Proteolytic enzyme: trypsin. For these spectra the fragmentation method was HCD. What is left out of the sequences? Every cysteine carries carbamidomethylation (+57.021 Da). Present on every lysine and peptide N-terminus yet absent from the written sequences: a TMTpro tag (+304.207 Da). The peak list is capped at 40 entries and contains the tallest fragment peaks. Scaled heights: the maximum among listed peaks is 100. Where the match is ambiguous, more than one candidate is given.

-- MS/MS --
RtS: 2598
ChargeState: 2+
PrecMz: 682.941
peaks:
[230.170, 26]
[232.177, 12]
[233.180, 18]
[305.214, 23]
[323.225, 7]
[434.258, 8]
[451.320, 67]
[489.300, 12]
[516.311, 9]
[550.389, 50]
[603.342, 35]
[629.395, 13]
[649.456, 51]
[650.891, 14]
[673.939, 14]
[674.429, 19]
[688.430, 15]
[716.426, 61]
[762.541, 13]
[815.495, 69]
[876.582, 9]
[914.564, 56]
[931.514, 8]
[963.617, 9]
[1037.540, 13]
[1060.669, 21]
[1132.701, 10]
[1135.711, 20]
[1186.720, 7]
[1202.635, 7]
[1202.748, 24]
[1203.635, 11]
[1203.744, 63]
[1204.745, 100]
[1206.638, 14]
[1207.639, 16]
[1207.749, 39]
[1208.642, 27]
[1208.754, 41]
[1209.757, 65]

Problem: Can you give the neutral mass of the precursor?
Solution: Mass (neutral) 1363.867 Da, computed as (m/z − 1.00728) × 2.

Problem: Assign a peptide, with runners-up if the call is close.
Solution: PSNIVVK
Confidence: almost certain

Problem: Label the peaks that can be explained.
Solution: 305.21 = whole tag, 451.32 = y1, 489.30 = b2, 550.39 = y2, 603.34 = b3, 649.46 = y3, 673.94 = p-H2O^2, 674.43 = p-NH3^2, 688.43 = a4, 716.43 = b4, 762.54 = y4, 815.50 = b5, 876.58 = y5, 914.56 = b6, 963.62 = y6

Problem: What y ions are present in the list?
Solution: y1, y2, y3, y4, y5 and y6.

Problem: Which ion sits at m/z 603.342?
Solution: mz=603.342; ion=b3; description=the first 3 residues (PSN), charge 1+

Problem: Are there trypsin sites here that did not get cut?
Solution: The peptide contains none.

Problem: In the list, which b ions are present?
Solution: b2, b3, b4, b5 and b6.